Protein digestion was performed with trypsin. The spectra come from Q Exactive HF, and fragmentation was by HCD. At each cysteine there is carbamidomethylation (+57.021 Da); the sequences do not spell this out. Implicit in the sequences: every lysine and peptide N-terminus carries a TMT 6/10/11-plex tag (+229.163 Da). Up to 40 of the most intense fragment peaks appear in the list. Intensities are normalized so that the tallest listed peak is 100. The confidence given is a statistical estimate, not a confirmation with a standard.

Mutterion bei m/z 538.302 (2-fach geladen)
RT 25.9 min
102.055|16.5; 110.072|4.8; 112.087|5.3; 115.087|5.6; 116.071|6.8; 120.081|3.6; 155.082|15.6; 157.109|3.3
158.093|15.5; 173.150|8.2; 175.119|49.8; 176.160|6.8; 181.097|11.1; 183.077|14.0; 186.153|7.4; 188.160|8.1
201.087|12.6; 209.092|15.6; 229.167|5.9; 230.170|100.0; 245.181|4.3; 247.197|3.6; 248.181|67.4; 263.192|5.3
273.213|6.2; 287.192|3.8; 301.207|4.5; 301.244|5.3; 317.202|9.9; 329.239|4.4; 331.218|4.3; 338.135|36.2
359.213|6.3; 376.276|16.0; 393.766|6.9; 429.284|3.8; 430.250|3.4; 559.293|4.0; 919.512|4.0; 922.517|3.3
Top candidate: EAEAGTIR
Assignment confidence: 0.90
Mods: only the fixed ones
Chemical formula: C42[13C]4H79N12[15N]O16
Calculated monoisotopic mass: 1074.5872 Da
Bonds covered: 4 of 7
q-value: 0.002
Order not fixed by the main ion series: A4-I7
Ions assigned:
102.055|16.5 [immonium E]; 110.072|4.8 [?]; 112.087|5.3 [immonium R-NH3]; 115.087|5.6 [?]; 116.071|6.8 [?]; 120.081|3.6 [?]; 155.082|15.6 [?]; 157.109|3.3 [y1-H2O]
158.093|15.5 [y1-NH3]; 173.150|8.2 [?]; 175.119|49.8 [y1]; 176.160|6.8 [?]; 181.097|11.1 [?]; 183.077|14.0 [?]; 186.153|7.4 [?]; 188.160|8.1 [?]
201.087|12.6 [?]; 209.092|15.6 [?]; 229.167|5.9 [?]; 230.170|100.0 [intact tag]; 245.181|4.3 [?]; 247.197|3.6 [?]; 248.181|67.4 [?]; 263.192|5.3 [?]
273.213|6.2 [?]; 287.192|3.8 [?]; 301.207|4.5 [?]; 301.244|5.3 [?]; 317.202|9.9 [?]; 329.239|4.4 [?]; 331.218|4.3 [a1]; 338.135|36.2 [?]
359.213|6.3 [b1]; 376.276|16.0 [?]; 393.766|6.9 [?]; 429.284|3.8 [?]; 430.250|3.4 [b2]; 559.293|4.0 [b3]; 919.512|4.0 [?]; 922.517|3.3 [?]